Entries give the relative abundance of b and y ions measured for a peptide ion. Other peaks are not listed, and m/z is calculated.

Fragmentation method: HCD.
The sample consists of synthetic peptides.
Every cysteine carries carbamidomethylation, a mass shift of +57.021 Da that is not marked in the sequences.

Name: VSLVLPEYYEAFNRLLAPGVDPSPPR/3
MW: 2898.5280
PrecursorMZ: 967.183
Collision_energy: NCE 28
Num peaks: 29
175.119 2 y1+
187.108 37 b2+
300.192 304 b3+
369.224 9 y3+
399.260 227 b4+
461.243 51 y9++
496.762 10 y10++
512.344 97 b5+
553.304 501 y11++
553.309 501 y5+
668.336 5 y6+
687.896 4 y13++
744.918 8 y14++
818.452 16 y15++
824.426 7 y8+
841.433 4 b14++
853.970 31 y16++
918.492 24 y17++
921.479 71 y9+
992.516 33 y10+
1000.023 27 y18++
1081.555 33 y19++
1105.600 9 y11+
1146.076 27 y20++
1194.603 999 y21++
1251.145 228 y22++
1300.679 66 y23++
1357.221 15 y24++
1400.737 5 y25++

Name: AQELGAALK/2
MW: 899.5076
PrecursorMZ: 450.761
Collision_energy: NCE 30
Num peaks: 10
147.113 748 y1+
200.103 582 b2+
260.197 197 y2+
329.146 181 b3+
331.234 111 y3+
351.213 50 y7++
442.230 211 b4+
459.293 403 y5+
572.377 343 y6+
701.419 999 y7+

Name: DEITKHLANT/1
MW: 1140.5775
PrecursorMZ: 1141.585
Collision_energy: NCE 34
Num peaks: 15
234.108 33 y2+
245.077 350 b2+
358.161 274 b3+
418.230 29 y4+
459.209 365 b4+
555.289 999 y5+
587.304 71 b5+
683.383 230 y6+
724.362 228 b6+
784.431 122 y7+
837.446 858 b7+
897.515 44 y8+
908.484 416 b8+
1022.527 230 b9+
1026.558 43 y9+

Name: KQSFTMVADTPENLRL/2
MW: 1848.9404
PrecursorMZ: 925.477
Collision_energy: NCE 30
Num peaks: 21
257.161 354 b2+
288.203 112 y2+
344.193 220 b3+
401.287 58 y3+
491.261 182 b4+
515.330 189 y4+
555.268 39 b10++
592.309 115 b5+
723.349 187 b6+
741.425 498 y6+
822.418 204 b7+
842.473 999 y7+
861.430 144 y15++
893.455 66 b8+
957.500 382 y8+
1008.482 171 b9+
1028.537 758 y9+
1109.530 59 b10+
1127.605 373 y10+
1258.646 176 y11+
1359.694 129 y12+

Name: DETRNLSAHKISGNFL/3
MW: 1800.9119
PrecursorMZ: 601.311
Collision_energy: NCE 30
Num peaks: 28
132.102 404 y1+
245.077 68 b2+
251.616 7 b4++
279.170 365 y2+
308.638 17 b5++
365.180 39 b6++
408.696 31 b7++
444.215 8 b8++
458.256 22 y8++
493.775 9 y9++
502.226 31 b4+
512.744 73 b9++
537.267 35 y5+
576.791 255 b10++
616.269 91 b5+
633.333 228 b11++
676.849 69 b12++
705.360 213 b13++
729.353 77 b6+
762.382 999 b14++
778.446 47 y7+
816.385 64 b7+
835.916 454 b15++
887.422 137 b8+
915.505 35 y8+
986.542 11 y9+
1024.481 134 b9+
1152.576 16 b10+